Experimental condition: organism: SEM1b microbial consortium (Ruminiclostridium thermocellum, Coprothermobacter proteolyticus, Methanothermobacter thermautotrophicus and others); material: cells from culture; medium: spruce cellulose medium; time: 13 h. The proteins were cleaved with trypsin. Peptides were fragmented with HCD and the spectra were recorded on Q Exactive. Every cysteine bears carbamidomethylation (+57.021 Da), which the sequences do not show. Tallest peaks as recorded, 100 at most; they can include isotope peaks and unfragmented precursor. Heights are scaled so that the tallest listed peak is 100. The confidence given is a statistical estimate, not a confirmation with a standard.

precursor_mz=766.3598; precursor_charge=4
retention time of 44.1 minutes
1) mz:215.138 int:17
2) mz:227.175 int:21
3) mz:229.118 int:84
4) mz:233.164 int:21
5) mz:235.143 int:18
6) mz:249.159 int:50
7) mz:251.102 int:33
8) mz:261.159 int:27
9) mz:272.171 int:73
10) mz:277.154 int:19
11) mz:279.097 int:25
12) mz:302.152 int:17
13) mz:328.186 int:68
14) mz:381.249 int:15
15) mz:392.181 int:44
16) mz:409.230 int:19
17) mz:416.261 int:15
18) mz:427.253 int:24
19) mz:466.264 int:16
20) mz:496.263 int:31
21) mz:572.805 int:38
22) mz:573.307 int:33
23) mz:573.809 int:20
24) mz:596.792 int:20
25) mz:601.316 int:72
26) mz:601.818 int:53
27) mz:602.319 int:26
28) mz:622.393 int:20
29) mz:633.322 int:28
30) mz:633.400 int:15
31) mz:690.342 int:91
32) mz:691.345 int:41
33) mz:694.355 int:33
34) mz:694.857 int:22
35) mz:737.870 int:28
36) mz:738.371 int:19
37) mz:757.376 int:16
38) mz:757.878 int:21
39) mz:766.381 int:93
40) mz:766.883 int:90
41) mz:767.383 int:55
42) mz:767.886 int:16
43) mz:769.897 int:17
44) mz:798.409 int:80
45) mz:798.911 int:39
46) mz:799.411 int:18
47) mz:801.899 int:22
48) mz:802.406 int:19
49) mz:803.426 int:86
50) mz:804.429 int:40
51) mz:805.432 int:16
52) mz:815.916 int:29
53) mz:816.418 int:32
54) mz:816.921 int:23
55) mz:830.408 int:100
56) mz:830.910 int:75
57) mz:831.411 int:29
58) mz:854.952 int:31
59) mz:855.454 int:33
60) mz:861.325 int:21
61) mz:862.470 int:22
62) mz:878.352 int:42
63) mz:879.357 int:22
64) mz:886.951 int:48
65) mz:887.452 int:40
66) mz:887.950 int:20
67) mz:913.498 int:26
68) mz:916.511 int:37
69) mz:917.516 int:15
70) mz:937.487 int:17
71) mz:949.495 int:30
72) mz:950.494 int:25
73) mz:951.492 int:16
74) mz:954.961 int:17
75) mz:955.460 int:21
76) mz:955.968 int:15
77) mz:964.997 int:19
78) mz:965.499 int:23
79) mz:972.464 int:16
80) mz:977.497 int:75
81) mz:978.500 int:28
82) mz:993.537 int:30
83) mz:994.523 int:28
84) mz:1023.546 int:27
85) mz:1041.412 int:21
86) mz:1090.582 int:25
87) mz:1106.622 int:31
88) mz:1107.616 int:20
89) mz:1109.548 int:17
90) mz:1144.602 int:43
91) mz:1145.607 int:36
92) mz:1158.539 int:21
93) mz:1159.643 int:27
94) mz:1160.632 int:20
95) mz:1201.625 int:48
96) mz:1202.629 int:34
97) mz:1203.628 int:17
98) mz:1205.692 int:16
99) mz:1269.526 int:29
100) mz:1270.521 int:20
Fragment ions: 272.171 = y2, 409.230 = y3, 496.263 = y4, 633.322 = y5, 690.342 = y6, 803.426 = y7, 916.511 = y8, 1144.602 = y10, 572.805 = y10^2, 1201.625 = y11, 601.316 = y11^2, 694.355 = y12^2, 737.870 = y13^2, 815.916 = y15^2, 954.961 = y17^2, 277.154 = b2, 392.181 = b3, 878.352 = b8, 1041.412 = b9, 1269.526 = b11, 757.376 = y14-H2O^2, 861.325 = b8-NH3, 249.159 = a2, 573.307 = y10^2+i, 573.809 = y10^2+2i, 601.818 = y11^2+i, 602.319 = y11^2+2i, 691.345 = y6+i, 694.857 = y12^2+i, 738.371 = y13^2+i, 757.878 = y14-H2O^2+i, 804.429 = y7+i, 805.432 = y7+2i, 816.418 = y15^2+i, 816.921 = y15^2+2i, 879.357 = b8+i, 917.516 = y8+i, 955.460 = y17^2+i, 955.968 = y17^2+2i, 1145.607 = y10+i, 1202.629 = y11+i, 1203.628 = y11+2i, 1270.521 = b11+i
Likeliest peptide: IYDADGNEYIDYVGSWGPMILGHSHPR (prob. 99%)
Calculated mass: 3061.4029 Da
Backbone bonds with an ion: 18 of 26
Protein: Glutamate-1-semialdehyde 2,1-aminomutase (hemL, A3DIF3)
Measured neutral mass: 3061.410 Da
Residues the ladder does not order: I1-Y2, A4-E8, V13-G14, P18-M19, P26-R27
Probable second peptide in the scan: DIVVLNSAAALYVGK/2 at m/z 766.94, with 229.118 = b2, 328.186 = b3, 427.253 = b4, 466.264 = y4, 993.537 = y10, 1106.622 = y11, 1205.692 = y12